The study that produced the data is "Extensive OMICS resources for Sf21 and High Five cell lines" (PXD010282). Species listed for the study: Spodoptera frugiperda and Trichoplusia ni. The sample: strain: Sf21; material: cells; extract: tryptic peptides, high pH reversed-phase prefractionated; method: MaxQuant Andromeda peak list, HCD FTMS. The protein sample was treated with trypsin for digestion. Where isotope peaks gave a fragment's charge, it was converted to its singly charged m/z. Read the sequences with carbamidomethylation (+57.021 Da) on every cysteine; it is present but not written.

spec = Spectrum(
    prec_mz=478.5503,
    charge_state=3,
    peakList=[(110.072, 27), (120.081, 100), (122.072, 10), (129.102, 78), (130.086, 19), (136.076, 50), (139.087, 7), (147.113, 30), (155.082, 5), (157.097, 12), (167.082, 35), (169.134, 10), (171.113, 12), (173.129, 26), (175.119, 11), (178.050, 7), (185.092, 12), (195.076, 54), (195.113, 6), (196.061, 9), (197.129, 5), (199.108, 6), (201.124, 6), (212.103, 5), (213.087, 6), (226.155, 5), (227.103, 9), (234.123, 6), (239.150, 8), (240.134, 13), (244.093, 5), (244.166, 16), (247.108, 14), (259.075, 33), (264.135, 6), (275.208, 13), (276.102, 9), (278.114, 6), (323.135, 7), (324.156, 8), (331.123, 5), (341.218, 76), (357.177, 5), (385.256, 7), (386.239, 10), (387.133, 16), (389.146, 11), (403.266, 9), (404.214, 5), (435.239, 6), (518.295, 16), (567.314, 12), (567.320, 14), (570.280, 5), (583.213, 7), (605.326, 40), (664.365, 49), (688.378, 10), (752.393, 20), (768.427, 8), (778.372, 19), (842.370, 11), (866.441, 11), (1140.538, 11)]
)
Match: EM[Oxidation]QYNFSDQKK (99%)
Formula: C61H92N16O22S
Monoisotopic mass: 1432.6293 Da
Precursor mass error: -0.1 ppm
Cleavages seen: 7 of 10
Measured neutral mass: 1432.629 Da
Order not fixed by the main ion series: E1-Y4
What each peak is:
| m/z | ion |
|---|---|
| 120.081 | imm(F) |
| 129.102 | y1-H2O |
| 130.086 | y1-NH3 |
| 136.076 | imm(Y) |
| 147.113 | y1 |
| 213.087 | b2-CH4SO |
| 259.075 | b2-H2O |
| 275.208 | y2 |
| 331.123 | int. SDQ |
| 385.256 | y3-H2O |
| 386.239 | y3-NH3 |
| 387.133 | b3-H2O |
| 403.266 | y3 |
| 518.295 | y4 |
| 570.280 | y9-H2O²⁺ |
| 605.326 | y5 |
| 752.393 | y6 |
| 866.441 | y7 |
| 1140.538 | y9-NH3 |